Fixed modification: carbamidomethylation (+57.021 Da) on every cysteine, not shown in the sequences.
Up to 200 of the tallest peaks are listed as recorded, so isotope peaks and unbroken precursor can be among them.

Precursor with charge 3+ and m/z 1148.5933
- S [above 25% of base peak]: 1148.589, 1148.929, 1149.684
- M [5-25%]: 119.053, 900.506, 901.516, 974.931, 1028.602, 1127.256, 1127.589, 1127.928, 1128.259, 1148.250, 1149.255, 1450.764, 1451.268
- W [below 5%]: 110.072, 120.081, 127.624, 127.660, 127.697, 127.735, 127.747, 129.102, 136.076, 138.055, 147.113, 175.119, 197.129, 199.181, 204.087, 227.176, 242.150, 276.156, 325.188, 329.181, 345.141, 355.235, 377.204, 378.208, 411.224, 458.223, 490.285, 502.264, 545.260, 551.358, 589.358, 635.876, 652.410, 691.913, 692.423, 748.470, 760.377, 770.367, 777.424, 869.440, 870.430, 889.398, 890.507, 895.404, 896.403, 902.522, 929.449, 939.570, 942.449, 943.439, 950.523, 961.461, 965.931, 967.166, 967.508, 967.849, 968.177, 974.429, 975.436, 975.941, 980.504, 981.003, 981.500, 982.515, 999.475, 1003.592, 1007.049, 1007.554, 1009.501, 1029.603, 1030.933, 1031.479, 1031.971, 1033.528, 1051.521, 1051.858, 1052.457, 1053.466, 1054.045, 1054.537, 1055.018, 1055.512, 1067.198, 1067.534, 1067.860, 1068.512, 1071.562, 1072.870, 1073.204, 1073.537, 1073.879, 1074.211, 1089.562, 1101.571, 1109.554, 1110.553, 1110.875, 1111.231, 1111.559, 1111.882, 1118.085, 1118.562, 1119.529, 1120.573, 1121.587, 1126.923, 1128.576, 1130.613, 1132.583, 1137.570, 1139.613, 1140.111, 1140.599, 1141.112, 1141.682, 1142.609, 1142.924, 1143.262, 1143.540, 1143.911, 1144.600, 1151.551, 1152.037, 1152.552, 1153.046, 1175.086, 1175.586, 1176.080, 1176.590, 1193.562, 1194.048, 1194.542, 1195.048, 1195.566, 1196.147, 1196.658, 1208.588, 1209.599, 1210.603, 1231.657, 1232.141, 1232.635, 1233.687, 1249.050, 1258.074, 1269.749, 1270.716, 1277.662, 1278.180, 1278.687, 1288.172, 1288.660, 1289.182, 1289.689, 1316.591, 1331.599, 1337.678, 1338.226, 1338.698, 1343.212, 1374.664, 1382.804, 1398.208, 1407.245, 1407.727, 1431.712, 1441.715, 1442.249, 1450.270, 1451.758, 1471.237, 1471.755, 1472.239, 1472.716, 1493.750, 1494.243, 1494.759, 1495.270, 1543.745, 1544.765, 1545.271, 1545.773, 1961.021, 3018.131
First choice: ILQM[+15.9949]EEEYIHQLCEDIIQLKPDVVITEK selected as M+1
How sure: highly likely
Chemical formula: C152H248N36O50S2
Monoisotopic mass: 3441.7411 Da
Intensity explained: 42%
Matched peaks: 1148.589 is parent+++ M+1, 1148.929 is parent+++ M+2, 1149.255 is parent+++ M+3, 1127.589 is parent-CH4SO+++ M+2, 1148.250 is parent+++, 1127.256 is parent-CH4SO+++ M+1, 900.506 is y8+, 1127.928 is parent-CH4SO+++ M+3, 901.516 is y8+ M+1, 974.931 is b15++ M+1, 1028.602 is y9+, 1126.923 is parent-CH4SO+++, 1140.111 is y19++ M+1, 974.429 is b15++, 1073.204 is y26+++ M+1, 1139.613 is y19++, 377.204 is y3+, 975.436 is b15++ M+2, 1141.682 is y10+, 1269.749 is y11+, 1072.870 is y26+++, 129.102 is y1-H2O+, 147.113 is y1+, 199.181 is a2+, 1073.537 is y26+++ M+2, 1029.603 is y9+ M+1, 490.285 is y4+, 1196.658 is y20++ M+1, 355.235 is b3+, 1545.773 is y25++ M+2, 1545.271 is y25++ M+1, 227.176 is b2+, 1544.765 is y25++, 1151.551 is b18++, 1052.457 is b8+, 1110.553 is y27+++, 1053.466 is b8+ M+1, 110.072 is imm H, 1398.208 is y23-NH3++, 1007.049 is y17++, 1543.745 is b12+, 1130.613 is y19-H2O++, 1073.879 is y26+++ M+3, 411.224 is PDVV internal, 691.913 is y12++, 1196.147 is y20++, 1471.237 is y24++, 136.076 is imm Y, 1007.554 is y17++ M+1, 748.470 is y13++, 502.264 is b4+, 889.398 is b7+, 378.208 is y3+ M+1, 276.156 is y2+, 589.358 is y5+, 975.941 is b15++ M+3, 950.523 is y16++, 902.522 is y8+ M+2

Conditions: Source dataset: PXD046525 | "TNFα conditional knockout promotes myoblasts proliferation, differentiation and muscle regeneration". The sample was obtained from Mus musculus. Sample conditions: material: primary myoblasts; genotype: floxed control (Tnf flox); time: 2 days differentiation; extract: cytoplasmic protein fraction. Digestion protease: trypsin. Spectra were recorded on Orbitrap Exploris 480 using HCD fragmentation.